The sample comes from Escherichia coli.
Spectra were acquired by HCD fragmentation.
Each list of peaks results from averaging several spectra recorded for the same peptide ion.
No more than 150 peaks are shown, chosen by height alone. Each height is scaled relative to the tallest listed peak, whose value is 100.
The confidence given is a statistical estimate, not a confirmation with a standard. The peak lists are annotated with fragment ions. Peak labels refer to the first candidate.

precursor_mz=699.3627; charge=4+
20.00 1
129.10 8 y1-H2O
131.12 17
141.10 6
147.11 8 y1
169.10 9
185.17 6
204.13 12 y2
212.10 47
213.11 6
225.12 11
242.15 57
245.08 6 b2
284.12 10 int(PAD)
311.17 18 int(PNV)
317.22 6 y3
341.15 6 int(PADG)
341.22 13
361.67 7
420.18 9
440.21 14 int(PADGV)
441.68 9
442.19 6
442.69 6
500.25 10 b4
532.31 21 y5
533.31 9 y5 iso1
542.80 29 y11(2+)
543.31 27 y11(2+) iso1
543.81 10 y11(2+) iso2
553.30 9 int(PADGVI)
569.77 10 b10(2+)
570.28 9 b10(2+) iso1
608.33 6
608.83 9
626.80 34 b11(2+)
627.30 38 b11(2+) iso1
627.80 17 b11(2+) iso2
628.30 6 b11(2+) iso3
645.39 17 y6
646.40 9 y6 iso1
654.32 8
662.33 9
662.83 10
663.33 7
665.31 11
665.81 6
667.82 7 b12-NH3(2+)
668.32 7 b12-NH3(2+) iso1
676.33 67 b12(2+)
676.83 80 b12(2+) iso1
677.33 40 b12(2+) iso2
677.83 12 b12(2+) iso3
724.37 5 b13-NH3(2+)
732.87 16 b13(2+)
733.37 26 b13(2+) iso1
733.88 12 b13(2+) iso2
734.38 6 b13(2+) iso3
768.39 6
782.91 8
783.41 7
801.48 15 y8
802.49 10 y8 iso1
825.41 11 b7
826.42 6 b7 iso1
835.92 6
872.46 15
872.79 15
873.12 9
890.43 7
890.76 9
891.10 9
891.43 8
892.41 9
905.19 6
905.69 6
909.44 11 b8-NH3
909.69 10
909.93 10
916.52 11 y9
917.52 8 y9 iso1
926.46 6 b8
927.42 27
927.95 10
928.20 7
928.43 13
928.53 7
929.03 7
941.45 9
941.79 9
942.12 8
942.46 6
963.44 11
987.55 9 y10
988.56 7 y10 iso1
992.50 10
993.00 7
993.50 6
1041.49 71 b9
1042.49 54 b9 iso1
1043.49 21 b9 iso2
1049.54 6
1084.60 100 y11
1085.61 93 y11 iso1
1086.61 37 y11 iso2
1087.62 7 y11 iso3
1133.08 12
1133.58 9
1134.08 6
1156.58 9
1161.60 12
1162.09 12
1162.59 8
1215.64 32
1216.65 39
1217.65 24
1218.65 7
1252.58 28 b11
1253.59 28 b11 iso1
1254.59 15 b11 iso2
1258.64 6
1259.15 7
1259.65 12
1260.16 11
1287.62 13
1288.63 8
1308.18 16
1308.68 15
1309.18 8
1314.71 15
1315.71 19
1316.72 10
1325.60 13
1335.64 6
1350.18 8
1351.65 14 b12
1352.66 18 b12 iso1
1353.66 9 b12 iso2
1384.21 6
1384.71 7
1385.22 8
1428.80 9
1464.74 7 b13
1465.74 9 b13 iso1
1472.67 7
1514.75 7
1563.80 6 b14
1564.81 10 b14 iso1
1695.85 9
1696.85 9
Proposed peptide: DEVRPIDTDPNVLVM[+15.9949]PADGVISQLGK [secure]
Mods: oxidation on M15
Explained intensity: 57%
Bonds covered: 19 of 25
Taxon: Escherichia coli
Stretches of unproven order: D1-E2, V3-R4, P5-D7, G19-V20, S22-Q23